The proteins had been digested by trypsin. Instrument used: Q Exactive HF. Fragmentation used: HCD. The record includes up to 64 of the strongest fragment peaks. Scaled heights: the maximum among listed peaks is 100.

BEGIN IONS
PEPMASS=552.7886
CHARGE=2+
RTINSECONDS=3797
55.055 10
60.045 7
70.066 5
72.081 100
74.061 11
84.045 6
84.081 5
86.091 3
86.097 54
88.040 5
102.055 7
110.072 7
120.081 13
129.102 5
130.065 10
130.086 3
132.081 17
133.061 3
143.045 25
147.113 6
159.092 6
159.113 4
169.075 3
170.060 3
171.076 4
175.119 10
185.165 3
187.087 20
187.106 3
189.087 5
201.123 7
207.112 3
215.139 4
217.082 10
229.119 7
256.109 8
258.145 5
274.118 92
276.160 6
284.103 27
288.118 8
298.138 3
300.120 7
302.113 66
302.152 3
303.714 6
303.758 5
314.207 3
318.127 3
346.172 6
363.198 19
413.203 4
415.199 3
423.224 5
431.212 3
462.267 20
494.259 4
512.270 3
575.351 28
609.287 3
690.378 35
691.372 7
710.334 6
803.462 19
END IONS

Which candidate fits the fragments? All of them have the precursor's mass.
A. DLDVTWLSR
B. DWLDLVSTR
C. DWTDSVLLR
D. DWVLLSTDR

B fits best. Matched b and y ions by option: 2 for A, 8 for B, 3 for C and 3 for D.

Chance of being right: 99%
Peaks accounted for: 60.045 immonium S, 72.081 immonium V, 74.061 immonium T, 86.097 immonium L/I, 88.040 a1, 159.092 immonium W, 159.113 internal VS-CO, 171.076 internal ST-H2O, 175.119 y1, 187.106 internal VS, 189.087 internal ST, 201.123 internal LD-CO, 229.119 internal LD, 274.118 a2, 284.103 b2-H2O, 302.113 b2, 346.172 y3-NH3, 363.198 y3, 415.199 b3, 462.267 y4, 575.351 y5, 690.378 y6, 803.462 y7
Another precursor seems to contribute: TDTLVESVVTDAFEK/3 at m/z 551.95, with 147.113 y1, 217.082 b2, 318.127 b3, 423.224 y3, 431.212 b4, 494.259 y4, 609.287 y5, 710.334 y6